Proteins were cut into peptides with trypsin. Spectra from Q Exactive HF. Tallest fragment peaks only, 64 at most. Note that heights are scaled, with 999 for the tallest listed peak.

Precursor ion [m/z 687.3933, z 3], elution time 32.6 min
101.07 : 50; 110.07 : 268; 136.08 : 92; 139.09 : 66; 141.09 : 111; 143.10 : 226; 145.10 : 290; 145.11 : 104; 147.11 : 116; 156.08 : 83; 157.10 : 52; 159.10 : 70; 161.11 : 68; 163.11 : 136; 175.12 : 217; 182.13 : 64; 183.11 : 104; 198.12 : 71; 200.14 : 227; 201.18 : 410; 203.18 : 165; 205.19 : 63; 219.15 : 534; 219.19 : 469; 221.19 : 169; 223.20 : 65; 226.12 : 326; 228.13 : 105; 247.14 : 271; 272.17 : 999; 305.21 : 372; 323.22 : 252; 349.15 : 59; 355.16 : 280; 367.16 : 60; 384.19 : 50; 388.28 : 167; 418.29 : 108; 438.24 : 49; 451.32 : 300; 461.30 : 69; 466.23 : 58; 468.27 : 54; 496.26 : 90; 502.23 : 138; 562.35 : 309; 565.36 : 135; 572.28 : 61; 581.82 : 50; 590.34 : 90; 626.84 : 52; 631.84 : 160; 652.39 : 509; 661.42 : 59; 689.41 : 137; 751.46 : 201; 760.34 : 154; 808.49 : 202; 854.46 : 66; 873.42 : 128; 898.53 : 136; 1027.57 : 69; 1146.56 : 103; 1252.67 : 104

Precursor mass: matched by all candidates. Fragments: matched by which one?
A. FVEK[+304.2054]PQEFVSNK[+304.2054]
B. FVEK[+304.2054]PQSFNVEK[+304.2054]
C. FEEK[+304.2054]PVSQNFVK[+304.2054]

A.

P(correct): 99%
Annotation: immonium Q (101.07) | a2 (219.15) | b2 (247.14) | tag ion (305.21) | int PQE (355.16) | y1 (451.32) | int PQEF (502.23) | y2 (565.36) | b7++ (581.82) | y8++ (626.84) | y3 (652.39) | int VEK[+304.2054] (661.42) | y4 (751.46) | b4 (808.49) | y5 (898.53) | y6 (1027.57) | y8 (1252.67)